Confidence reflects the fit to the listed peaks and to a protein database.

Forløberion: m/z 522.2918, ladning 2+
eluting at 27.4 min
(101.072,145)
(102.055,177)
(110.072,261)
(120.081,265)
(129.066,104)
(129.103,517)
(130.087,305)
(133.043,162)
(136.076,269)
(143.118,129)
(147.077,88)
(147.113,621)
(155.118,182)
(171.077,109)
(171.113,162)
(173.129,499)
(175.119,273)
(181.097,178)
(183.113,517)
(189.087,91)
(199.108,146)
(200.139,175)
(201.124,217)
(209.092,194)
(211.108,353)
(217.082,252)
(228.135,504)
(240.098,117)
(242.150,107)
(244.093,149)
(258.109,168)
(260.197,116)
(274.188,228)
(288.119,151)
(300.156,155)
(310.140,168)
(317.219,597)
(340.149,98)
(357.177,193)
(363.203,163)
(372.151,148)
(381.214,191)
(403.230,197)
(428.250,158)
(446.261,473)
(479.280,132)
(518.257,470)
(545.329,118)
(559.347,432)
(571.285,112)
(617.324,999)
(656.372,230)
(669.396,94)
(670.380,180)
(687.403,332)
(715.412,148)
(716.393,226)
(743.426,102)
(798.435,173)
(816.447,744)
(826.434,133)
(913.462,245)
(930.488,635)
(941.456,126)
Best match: LNEQIEGIK
Certainty: confident
Modified residues: none
Formula: C45H78N12O16
Monoisotopic mass: 1042.5659 Da
Share of listed intensity explained: 47%
Bond coverage: 8 of 8
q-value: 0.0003
Protein: Ferritin (LOC116295308, A0A6P8I269)
Location: 189-197
Precursor neutral mass: 1042.569 Da
Peaks accounted for: y1+ (147.113), y2+ (260.197), y3+ (317.219), y4+ (446.261), y5+ (559.347), y6+ (687.403), y7+ (816.447), y8+ (930.488), b2+ (228.135), b3+ (357.177), y1-H2O+ (129.103), y1-NH3+ (130.087), y4-H2O+ (428.250), y6-H2O+ (669.396), y6-NH3+ (670.380), y7-H2O+ (798.435), y8-NH3+ (913.462), b2-NH3+ (211.108), b3-NH3+ (340.149), a2+ (200.139), IEG internal (300.156), NEQ internal (372.151), imm Q (101.072), imm E (102.055)

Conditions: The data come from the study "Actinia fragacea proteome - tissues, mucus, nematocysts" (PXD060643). Sampled organism(s): Actinia fragacea. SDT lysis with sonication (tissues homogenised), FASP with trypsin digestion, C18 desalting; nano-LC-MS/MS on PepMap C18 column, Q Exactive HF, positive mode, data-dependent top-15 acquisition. Experimental condition: extract: SDT buffer protein extract, trypsin digest. The enzyme used for digestion was trypsin. Recorded with HCD fragmentation (instrument: Q Exactive HF).